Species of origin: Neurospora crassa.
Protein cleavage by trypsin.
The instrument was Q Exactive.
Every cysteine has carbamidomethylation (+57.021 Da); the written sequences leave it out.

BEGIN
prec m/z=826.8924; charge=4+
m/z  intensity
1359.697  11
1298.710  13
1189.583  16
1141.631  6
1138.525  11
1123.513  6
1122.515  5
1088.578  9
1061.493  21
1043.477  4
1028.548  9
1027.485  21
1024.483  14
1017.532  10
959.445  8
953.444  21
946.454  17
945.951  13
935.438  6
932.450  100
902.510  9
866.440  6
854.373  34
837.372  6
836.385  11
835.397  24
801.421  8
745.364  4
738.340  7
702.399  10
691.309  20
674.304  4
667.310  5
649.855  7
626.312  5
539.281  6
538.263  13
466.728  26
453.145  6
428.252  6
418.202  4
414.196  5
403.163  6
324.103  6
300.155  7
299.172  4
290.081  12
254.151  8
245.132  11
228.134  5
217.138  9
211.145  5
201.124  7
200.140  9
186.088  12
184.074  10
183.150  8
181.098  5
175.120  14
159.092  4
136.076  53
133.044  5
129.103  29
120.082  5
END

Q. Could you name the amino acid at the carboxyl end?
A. Arginine (R)

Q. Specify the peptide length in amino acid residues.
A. Residue count: 28.

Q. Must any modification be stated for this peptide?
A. No, nothing to report.

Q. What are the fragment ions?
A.
y8	932.450
imm(Y)	136.076
b7	854.373
y8++	466.728
y7	835.397
y9	1061.493
b8	953.444
y17++	1027.485
b6	691.309
y16++ M+1	946.454
y10	1189.583
b9	1024.483
y1	175.120
y16++	945.951
y4	538.263
internal CE	290.081
internal AN	186.088
b10	1138.525
y12	1359.697
internal NL-CO	200.140
y14++	801.421
y6	738.340
internal LEG	300.155
internal YCE	453.145
internal YC	324.103
b8-H2O	935.438
internal CEL	403.163
internal EGLK	428.252
y5	667.310
internal NL	228.134
imm(C(cam))	133.044
b11++	626.312
y9-H2O	1043.477
y7++	418.202
internal ANL	299.172

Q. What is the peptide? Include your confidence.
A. {"KTNMTDYVANLYCELEGLKEPPAEYAER": 0.99}

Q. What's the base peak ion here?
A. The identity of the m/z 932.450 peak is y8: the last 8 residues (PPAEYAER), charge 1+.

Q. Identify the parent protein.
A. Eukaryotic translation initiation factor 3 subunit E (int-6, Q7S519), residues 65 to 92.